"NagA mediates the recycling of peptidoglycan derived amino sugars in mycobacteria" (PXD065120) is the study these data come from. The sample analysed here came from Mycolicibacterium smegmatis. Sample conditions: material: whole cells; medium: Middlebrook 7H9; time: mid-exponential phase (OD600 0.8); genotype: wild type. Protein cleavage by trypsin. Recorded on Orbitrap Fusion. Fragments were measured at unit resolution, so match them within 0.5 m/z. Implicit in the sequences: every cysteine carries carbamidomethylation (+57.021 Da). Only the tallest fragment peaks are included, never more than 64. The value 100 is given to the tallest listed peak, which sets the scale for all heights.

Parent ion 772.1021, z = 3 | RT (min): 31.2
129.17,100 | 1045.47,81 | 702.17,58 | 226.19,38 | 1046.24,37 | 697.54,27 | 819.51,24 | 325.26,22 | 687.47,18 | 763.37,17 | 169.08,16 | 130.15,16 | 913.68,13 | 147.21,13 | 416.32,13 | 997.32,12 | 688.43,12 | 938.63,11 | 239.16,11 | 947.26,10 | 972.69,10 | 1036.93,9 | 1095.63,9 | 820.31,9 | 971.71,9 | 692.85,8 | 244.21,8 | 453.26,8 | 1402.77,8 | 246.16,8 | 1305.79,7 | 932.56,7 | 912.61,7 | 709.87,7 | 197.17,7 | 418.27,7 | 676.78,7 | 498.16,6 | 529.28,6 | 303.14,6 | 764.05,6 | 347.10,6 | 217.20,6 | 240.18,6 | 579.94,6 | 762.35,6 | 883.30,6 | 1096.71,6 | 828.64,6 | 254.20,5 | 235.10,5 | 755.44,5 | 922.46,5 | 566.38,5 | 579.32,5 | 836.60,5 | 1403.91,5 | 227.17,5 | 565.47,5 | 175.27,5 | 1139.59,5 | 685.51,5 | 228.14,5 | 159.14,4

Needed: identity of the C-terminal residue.
Lysine, i.e. K.

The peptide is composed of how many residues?
The peptide has 22 residues.

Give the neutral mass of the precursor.
2313.284 Da, which is the difference m/z − 1.00728 multiplied by 3.

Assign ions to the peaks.
147.21 y1; 246.16 y2; 347.10 y3; 418.27 y4; 762.35 y8; 819.51 y9; 932.56 y10; 1095.63 y11; 1305.79 y13; 1402.77 y14; 702.17 y14^2; 883.30 y17^2; 947.26 y18^2; 1045.47 y20^2; 697.54 y20^3; 226.19 b2; 912.61 b8; 129.17 y1-H2O; 529.28 y5-H2O; 687.47 y7-H2O; 1096.71 y11 iso1; 1403.91 y14 iso1

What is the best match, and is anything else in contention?
PKPVQKPHPPIYIGGASEATVK, probability 0.99